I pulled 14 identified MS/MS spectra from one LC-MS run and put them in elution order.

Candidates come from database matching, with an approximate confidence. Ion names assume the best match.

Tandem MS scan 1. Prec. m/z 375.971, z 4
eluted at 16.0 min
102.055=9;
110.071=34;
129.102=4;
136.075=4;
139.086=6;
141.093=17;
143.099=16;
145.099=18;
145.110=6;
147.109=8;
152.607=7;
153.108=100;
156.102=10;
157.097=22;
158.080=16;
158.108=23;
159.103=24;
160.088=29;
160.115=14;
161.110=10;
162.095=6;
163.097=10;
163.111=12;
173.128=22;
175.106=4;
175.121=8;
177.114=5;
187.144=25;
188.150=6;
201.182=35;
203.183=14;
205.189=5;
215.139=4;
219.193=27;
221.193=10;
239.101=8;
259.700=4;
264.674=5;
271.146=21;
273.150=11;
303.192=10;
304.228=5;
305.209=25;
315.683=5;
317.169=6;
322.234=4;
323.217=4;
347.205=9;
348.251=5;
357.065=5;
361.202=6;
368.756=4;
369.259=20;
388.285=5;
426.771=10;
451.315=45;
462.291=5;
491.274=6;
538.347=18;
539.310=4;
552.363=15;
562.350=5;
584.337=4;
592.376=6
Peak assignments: 451.32 is y1, 552.36 is y2, 584.34 is b3, 361.20 is b4²⁺, 348.25 is a1, 110.07 is imm H
Best hit: [+304.2054]-AHAHLDTK[+304.2054]
Conf.: 90%
Molecular formula: C52[13C]14H109N19[15N]2O18
Species: Penaeus vannamei
Observed mass: 1499.855 Da
Residues the ladder does not order: A1-A3, L5-D6

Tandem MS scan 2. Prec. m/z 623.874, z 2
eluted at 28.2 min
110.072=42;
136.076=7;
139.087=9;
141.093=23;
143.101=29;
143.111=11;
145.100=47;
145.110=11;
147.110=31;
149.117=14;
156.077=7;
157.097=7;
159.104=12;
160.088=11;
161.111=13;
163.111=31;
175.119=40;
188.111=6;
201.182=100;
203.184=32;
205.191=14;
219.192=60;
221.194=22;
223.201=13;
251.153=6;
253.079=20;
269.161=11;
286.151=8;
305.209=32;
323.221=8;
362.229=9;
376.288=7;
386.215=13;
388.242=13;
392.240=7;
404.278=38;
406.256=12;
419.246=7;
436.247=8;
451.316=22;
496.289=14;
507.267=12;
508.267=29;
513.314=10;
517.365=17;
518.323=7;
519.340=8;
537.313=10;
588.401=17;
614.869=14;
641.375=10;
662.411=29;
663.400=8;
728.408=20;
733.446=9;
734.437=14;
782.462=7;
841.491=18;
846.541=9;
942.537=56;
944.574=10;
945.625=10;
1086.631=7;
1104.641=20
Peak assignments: 175.12 is y1, 513.31 is y4, 641.38 is y6, 728.41 is y7, 841.49 is y8, 519.34 is b2, 663.40 is b4, 734.44 is b5, 944.57 is b7, 286.15 is y2-NH3, 496.29 is y4-NH3, 614.87 is precursor-H2O²⁺
Best hit: [+304.2054]-TLSGAPLQR
Conf.: 99%
Molecular formula: C47[13C]7H95N16[15N]O16
Species: Penaeus vannamei
Observed mass: 1245.733 Da
Residues the ladder does not order: P6-L7

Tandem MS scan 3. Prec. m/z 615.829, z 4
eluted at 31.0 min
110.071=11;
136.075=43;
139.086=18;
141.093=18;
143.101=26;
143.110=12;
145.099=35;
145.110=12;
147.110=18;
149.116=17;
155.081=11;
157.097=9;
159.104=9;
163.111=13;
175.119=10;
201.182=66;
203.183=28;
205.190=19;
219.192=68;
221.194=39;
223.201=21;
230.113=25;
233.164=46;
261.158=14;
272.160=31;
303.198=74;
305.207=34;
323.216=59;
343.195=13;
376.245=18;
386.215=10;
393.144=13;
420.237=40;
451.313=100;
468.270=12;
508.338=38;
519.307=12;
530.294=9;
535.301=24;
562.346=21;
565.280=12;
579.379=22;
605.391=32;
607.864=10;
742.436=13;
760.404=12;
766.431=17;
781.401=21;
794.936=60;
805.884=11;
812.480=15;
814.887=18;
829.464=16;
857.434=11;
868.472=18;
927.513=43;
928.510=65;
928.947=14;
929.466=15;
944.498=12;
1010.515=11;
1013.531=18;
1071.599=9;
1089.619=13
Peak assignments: 451.31 is y1, 508.34 is y2, 605.39 is y3, 303.20 is y3²⁺, 535.30 is b2, 814.89 is b11²⁺, 805.88 is b11-H2O²⁺, 136.08 is imm Y
Best hit: [+304.2054]-TEYDNTIDRESLNPGK[+304.2054]
Conf.: 90%
Molecular formula: C91[13C]14H170N28[15N]2O37
Species: Penaeus vannamei
Observed mass: 2459.287 Da
Residues the ladder does not order: T1-E2, Y3-S11, L12-N13

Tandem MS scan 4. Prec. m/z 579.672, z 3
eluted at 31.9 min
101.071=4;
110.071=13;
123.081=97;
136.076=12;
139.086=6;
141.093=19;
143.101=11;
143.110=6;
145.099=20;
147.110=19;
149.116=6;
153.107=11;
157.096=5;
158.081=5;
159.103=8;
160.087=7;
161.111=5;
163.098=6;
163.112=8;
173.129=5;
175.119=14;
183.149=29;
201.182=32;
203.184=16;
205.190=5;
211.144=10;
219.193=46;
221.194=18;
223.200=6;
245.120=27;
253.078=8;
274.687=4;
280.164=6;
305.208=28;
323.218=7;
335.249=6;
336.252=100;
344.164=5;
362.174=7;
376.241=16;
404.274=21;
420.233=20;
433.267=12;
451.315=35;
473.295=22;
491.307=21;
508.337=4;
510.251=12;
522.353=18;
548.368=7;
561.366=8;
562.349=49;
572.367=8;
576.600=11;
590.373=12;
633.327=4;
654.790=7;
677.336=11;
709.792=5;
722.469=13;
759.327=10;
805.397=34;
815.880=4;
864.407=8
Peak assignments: 451.32 is y1, 522.35 is y2, 722.47 is y4, 433.27 is b1, 677.34 is b3, 805.40 is b4, 101.07 is imm Q
Best hit: [+304.2054]-QEDQPISLAK[+304.2054]
Conf.: 90%
Molecular formula: C62[13C]14H129N19[15N]2O24
Species: Penaeus vannamei
Observed mass: 1735.994 Da
Residues the ladder does not order: E2-D3, P5-I6, S7-L8

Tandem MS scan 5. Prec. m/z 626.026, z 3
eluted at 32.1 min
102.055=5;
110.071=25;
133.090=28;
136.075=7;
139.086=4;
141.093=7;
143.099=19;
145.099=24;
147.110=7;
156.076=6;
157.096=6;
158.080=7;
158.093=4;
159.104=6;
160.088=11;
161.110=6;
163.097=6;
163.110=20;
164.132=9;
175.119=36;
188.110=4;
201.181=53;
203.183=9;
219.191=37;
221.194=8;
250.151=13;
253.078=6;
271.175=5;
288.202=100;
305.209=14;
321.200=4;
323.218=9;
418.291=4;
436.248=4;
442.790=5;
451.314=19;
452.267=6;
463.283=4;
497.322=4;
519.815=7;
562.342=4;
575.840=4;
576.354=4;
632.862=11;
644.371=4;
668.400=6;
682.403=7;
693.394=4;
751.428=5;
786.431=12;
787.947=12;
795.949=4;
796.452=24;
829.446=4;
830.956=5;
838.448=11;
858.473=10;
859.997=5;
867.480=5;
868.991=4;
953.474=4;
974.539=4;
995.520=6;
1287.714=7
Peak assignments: 175.12 is y1, 644.37 is y5, 838.45 is y7, 953.47 is y8, 693.39 is y9²⁺, 519.82 is b3²⁺, 158.09 is y1-NH3, 102.06 is imm E, 110.07 is imm H
Best hit: [+304.2054]-WK[+304.2054]DGHNLLER
Conf.: 90%
Molecular formula: C70[13C]14H134N24[15N]2O22
Species: Penaeus vannamei
Observed mass: 1875.056 Da
Residues the ladder does not order: G4-H5, N6-E9

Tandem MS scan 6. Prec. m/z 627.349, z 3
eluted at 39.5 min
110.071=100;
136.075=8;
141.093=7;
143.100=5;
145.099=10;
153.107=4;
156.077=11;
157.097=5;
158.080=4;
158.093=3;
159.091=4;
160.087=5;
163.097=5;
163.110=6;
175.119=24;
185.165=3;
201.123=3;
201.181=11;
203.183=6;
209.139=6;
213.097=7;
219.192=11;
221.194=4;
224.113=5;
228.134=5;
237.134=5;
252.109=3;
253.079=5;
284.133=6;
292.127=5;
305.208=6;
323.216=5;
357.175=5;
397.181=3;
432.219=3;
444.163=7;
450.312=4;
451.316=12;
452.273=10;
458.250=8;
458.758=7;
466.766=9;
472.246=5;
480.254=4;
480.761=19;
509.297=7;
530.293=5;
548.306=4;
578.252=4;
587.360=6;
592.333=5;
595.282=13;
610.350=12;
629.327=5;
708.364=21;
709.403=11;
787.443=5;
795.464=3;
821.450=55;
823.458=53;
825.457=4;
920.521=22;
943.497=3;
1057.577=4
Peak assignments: 175.12 is y1, 432.22 is y3, 595.28 is y4, 708.36 is y5, 821.45 is y6, 920.52 is y7, 1057.58 is y8, 509.30 is b2, 610.35 is b3, 823.46 is b5, 480.76 is b6²⁺, 530.29 is b7²⁺, 158.09 is y1-NH3, 578.25 is y4-NH3, 592.33 is b3-H2O, 943.50 is b6-NH3, 472.25 is b6-NH3²⁺, 795.46 is a5, 201.12 is int(TV), 209.14 is int(HV-CO), 224.11 is int(NH-CO), 237.13 is int(HV), 252.11 is int(NH), 292.13 is int(YQ), 110.07 is imm H, 136.08 is imm Y
Best hit: [+304.2054]-FGTVNHVIIYQER
Conf.: 99%
Molecular formula: C79[13C]7H134N23[15N]O23
Species: Penaeus vannamei
Observed mass: 1879.025 Da
Residues the ladder does not order: F1-G2, V4-N5, Q11-E12

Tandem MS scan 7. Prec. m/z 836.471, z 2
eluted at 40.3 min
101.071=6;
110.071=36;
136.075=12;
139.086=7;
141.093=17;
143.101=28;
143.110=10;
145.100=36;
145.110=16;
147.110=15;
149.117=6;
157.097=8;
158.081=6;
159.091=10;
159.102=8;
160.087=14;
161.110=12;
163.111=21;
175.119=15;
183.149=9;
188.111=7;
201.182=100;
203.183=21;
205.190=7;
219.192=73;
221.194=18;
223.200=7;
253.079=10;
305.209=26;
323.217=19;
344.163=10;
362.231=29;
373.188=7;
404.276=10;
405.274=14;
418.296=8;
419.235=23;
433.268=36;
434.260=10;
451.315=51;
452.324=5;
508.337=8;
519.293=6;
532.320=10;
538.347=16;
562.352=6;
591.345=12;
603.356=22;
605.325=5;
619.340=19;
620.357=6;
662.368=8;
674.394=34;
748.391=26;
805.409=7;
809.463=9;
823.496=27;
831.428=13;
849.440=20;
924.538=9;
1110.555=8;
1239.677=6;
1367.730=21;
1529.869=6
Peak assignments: 451.32 is y1, 823.50 is y4, 924.54 is y5, 1239.68 is y7, 362.23 is b1, 433.27 is b2, 619.34 is b3, 748.39 is b4, 849.44 is b5, 562.35 is y2-NH3, 831.43 is b5-H2O, 405.27 is a2, 591.35 is a3, 101.07 is imm Q, 159.09 is imm W, 305.21 is intact tag
Best hit: [+304.2054]-GAWETPFQK[+304.2054]
Conf.: 99%
Molecular formula: C64[13C]14H118N18[15N]2O20
Observed mass: 1670.927 Da
Residues the ladder does not order: P6-Q8

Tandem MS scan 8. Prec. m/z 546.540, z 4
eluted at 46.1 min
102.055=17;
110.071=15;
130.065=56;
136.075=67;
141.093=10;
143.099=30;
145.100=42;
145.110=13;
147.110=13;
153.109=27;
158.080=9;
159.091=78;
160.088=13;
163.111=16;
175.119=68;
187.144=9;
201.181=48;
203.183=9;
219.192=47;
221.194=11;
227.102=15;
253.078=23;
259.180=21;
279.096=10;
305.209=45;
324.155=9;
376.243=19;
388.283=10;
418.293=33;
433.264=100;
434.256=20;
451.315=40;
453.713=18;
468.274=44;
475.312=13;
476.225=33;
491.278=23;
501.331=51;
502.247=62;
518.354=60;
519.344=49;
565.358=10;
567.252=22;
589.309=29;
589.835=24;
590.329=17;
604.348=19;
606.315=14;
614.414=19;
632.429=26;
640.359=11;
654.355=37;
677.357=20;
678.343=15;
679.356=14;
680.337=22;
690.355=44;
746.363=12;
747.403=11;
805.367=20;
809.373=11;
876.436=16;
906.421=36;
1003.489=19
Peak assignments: 175.12 is y1, 476.23 is y3, 589.31 is y4, 690.36 is y5, 876.44 is y6, 468.27 is b1, 746.36 is b3, 589.84 is b4²⁺, 654.36 is b5²⁺, 747.40 is b6²⁺, 102.06 is imm E, 136.08 is imm Y, 159.09 is imm W
Best hit: [+304.2054]-YYDK[+304.2054]EWTLWDR
Conf.: 99%
Molecular formula: C89[13C]14H147N23[15N]2O27
Species: Penaeus vannamei
Observed mass: 2182.131 Da
Residues the ladder does not order: Y2-D3, W9-D10

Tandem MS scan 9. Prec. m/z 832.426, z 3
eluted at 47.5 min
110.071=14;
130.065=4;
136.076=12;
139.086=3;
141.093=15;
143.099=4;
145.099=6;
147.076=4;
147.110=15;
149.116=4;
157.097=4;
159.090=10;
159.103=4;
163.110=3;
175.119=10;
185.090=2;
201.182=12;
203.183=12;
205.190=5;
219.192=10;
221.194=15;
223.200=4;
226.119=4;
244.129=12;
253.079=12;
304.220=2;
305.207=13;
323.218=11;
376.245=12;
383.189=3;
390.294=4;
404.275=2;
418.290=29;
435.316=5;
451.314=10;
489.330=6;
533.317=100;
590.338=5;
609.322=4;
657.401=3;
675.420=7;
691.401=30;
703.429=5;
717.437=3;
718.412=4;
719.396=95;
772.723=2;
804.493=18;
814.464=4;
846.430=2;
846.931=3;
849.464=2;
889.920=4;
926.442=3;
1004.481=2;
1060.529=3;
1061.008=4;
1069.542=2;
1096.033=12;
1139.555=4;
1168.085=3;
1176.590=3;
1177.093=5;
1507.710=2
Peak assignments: 175.12 is y1, 1507.71 is y12, 889.92 is y14²⁺, 1060.53 is y17²⁺, 376.25 is b1, 489.33 is b2, 717.44 is b4, 846.43 is b12²⁺, 926.44 is b13²⁺, 814.46 is b5-H2O, 159.09 is imm W, 846.93 is b12²⁺ iso1
Best hit: [+304.2054]-ALVEDRPQSFEDC[+57.0215]VLWAR
Conf.: 90%
Molecular formula: C103[13C]7H171N30[15N]O33S
Species: Penaeus vannamei
Observed mass: 2494.256 Da
Residues the ladder does not order: V3-E4, D5-R6, P7-D12, V14-A17

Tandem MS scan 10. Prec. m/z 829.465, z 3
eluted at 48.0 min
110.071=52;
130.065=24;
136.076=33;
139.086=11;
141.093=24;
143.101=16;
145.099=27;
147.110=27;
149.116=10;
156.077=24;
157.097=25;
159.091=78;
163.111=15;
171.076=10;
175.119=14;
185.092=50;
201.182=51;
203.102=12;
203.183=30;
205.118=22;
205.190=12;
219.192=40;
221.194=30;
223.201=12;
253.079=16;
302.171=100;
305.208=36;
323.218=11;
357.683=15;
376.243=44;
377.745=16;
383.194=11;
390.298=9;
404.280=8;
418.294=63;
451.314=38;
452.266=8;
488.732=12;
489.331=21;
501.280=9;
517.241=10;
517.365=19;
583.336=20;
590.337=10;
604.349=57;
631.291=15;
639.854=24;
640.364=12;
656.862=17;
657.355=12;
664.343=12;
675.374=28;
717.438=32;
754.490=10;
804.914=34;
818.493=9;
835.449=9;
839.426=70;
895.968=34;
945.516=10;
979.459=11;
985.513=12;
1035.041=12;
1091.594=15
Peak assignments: 451.31 is y1, 754.49 is y3, 377.75 is y3²⁺, 656.86 is y8²⁺, 985.51 is y15²⁺, 1035.04 is y16²⁺, 418.29 is b1, 517.37 is b2, 818.49 is b5, 390.30 is a1
Best hit: [+304.2054]-IVSVDAVADLSNEDFRK[+304.2054]
Conf.: 90%
Molecular formula: C95[13C]14H180N28[15N]2O35
Observed mass: 2485.373 Da
Residues the ladder does not order: S3-D5, A6-D9, L10-D14, F15-R16

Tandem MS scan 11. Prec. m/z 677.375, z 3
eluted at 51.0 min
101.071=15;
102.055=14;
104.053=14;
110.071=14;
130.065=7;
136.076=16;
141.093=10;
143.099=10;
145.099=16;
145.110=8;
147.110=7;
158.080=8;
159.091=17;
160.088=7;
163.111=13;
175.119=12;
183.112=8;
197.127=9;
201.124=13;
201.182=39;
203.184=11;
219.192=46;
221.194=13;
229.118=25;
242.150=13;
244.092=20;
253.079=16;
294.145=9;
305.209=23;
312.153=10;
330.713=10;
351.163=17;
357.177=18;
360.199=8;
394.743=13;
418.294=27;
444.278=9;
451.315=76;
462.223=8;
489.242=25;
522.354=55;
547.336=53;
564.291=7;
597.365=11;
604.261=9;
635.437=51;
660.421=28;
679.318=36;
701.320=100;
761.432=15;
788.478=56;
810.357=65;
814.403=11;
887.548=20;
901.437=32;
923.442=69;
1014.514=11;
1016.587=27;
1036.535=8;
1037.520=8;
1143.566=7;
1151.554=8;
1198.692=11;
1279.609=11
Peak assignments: 175.12 is y1, 360.20 is y3, 489.24 is y4, 604.26 is y5, 701.32 is y6, 351.16 is y6²⁺, 814.40 is y7, 901.44 is y8, 1014.51 is y9, 1143.57 is y10, 418.29 is b1, 547.34 is b2, 660.42 is b3, 788.48 is b4, 887.55 is b5, 1016.59 is b6, 1198.69 is b8-H2O, 357.18 is int(QVE), 101.07 is imm Q, 102.06 is imm E
Best hit: [+304.2054]-LEIQVEISLPDEQGR
Conf.: 99%
Molecular formula: C81[13C]7H148N23[15N]O30
Species: Penaeus vannamei
Observed mass: 2029.103 Da
Residues the ladder does not order: Q13-G14

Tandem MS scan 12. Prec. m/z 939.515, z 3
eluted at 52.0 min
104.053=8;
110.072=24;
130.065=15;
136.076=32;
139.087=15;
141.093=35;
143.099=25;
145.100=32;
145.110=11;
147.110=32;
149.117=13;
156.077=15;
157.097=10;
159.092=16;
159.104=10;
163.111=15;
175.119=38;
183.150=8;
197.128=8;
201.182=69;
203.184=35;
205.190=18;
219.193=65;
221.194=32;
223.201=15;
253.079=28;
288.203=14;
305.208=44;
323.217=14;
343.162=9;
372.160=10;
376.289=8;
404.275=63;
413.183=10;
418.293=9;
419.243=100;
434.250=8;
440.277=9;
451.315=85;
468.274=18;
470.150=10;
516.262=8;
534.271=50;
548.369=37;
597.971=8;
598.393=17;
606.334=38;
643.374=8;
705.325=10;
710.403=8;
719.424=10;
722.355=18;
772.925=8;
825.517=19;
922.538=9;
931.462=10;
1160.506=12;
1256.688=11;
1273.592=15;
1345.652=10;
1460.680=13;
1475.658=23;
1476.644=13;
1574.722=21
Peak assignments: 451.32 is y1, 548.37 is y2, 468.27 is b1, 710.40 is b3, 772.93 is b8²⁺, 440.28 is a1, 104.05 is imm M, 136.08 is imm Y
Best hit: [+304.2054]-YLEGSK[+304.2054]EELFEMGFPK[+304.2054]
Conf.: 90%
Molecular formula: C109[13C]21H202N27[15N]3O36S
Species: Penaeus vannamei
Observed mass: 2815.523 Da
Residues the ladder does not order: L2-E3, G4-E8, L9-F14

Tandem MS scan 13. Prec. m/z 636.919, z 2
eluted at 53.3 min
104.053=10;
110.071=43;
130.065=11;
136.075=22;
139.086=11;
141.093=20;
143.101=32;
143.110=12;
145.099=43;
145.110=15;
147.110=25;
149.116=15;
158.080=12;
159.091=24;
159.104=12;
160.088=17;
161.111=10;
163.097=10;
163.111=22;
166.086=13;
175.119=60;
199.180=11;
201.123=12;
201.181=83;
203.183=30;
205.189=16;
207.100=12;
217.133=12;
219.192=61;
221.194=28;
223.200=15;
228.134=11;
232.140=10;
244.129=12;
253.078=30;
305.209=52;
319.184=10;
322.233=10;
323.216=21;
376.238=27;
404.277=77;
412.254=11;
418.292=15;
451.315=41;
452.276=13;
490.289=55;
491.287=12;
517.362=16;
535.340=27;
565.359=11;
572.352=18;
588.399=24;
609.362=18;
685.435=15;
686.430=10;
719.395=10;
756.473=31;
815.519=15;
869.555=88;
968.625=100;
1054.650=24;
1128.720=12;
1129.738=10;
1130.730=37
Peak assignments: 175.12 is y1, 232.14 is y2, 572.35 is y5, 685.44 is y6, 756.47 is y7, 869.56 is y8, 404.28 is b1, 517.36 is b2, 588.40 is b3, 815.52 is b5, 412.25 is int(LAIN), 305.21 is intact tag
Best hit: [+304.2054]-VLAINILGR
Conf.: 99%
Molecular formula: C51[13C]7H105N16[15N]O14
Species: Penaeus vannamei
Observed mass: 1271.823 Da
Residues the ladder does not order: none

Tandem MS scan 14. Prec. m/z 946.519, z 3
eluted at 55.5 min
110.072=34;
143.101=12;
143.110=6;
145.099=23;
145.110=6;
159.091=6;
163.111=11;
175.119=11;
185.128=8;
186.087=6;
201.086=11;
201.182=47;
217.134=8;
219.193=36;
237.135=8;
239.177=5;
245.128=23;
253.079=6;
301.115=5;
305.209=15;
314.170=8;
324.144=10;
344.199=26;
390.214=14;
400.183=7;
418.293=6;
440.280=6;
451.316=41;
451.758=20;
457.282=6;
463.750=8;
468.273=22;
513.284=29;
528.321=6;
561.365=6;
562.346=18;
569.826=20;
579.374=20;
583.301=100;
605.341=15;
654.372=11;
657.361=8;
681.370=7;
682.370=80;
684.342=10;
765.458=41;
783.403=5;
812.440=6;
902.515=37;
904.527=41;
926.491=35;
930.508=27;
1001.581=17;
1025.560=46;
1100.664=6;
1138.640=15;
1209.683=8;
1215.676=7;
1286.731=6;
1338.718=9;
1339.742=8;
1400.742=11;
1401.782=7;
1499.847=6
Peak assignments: 451.32 is y1, 579.37 is y2, 765.46 is y3, 902.52 is y4, 451.76 is y4²⁺, 1001.58 is y5, 1100.66 is y6, 1215.68 is y7, 1286.73 is y8, 1400.74 is y9, 1499.85 is y10, 468.27 is b1, 583.30 is b2, 682.37 is b3, 926.49 is b5, 1025.56 is b6, 1138.64 is b7, 1209.68 is b8, 1338.72 is b9, 561.37 is y2-H2O, 562.35 is y2-NH3, 440.28 is a1, 654.37 is a3, 185.13 is int(LA), 186.09 is int(NA), 201.09 is int(AE), 217.13 is int(PF-CO), 237.14 is int(VH), 245.13 is int(PF), 301.12 is int(NAD), 314.17 is int(LAE), 324.14 is int(HW), 344.20 is int(VPF), 400.18 is int(VNAD), 457.28 is int(PFVL), 528.32 is int(PFVLA), 657.36 is int(PFVLAE), 110.07 is imm H, 159.09 is imm W
Best hit: [+304.2054]-YDVPFVLAEVNADVVHWQK[+304.2054]
Conf.: 99%
Molecular formula: C119[13C]14H201N31[15N]2O35
Observed mass: 2836.535 Da
Residues the ladder does not order: P4-F5

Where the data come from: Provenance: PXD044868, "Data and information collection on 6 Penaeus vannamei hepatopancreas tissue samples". Sampled organism(s): Penaeus vannamei. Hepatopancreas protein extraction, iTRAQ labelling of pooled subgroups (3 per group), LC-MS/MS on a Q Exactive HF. The sample: material: hepatopancreas; treatment: white spot syndrome virus infection; time: 12 h post infection. Proteins were cut into peptides with trypsin. Analysis was carried out on Q Exactive HF.